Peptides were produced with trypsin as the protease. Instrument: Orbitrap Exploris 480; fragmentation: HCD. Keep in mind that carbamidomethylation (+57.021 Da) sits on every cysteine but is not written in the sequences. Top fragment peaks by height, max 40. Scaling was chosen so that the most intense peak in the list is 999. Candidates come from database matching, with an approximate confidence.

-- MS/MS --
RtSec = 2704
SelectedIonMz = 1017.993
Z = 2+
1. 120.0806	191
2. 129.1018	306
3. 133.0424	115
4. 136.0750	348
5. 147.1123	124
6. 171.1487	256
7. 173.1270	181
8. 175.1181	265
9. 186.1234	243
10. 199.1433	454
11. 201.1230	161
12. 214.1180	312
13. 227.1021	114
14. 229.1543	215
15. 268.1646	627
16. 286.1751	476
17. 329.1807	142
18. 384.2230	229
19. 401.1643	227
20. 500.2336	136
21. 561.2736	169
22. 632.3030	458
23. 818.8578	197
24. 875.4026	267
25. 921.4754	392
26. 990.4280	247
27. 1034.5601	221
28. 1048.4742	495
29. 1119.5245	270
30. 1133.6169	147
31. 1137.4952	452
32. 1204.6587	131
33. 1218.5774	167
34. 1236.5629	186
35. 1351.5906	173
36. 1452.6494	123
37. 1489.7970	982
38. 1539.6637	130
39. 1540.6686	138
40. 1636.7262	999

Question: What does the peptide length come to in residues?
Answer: 18 residues.

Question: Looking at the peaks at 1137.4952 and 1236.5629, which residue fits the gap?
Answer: The residue matching the gap of 99.0677 is valine (V), residue mass 99.0684.

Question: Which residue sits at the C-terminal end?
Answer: Arginine, i.e. R.

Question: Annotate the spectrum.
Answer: imm(F) at 120.08, a2 at 171.15, int. SL-CO at 173.13, y1 at 175.12, b2 at 199.14, int. SL at 201.12, b3-H2O at 268.16, b3 at 286.18, int. PSTD at 401.16, int. PSTDV at 500.23, y4 at 561.27, y14^2 at 818.86, y7 at 875.40, y8 at 990.43, y9 at 1137.50, y10 at 1236.56, y11 at 1351.59, y12 at 1452.65, y13 at 1539.66, y13 isotope at 1540.67, y14 at 1636.73

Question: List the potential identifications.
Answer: VVSLPSTDVFDAQDEAWR
Probability correct: 99%
Other possibilities: none
Probably co-isolated: NVLGYPSTAVLPYSQALSR (2+), giving b2 at 214.12, b4 at 384.22, y8 at 921.48, y9 at 1034.56, y14 at 1489.80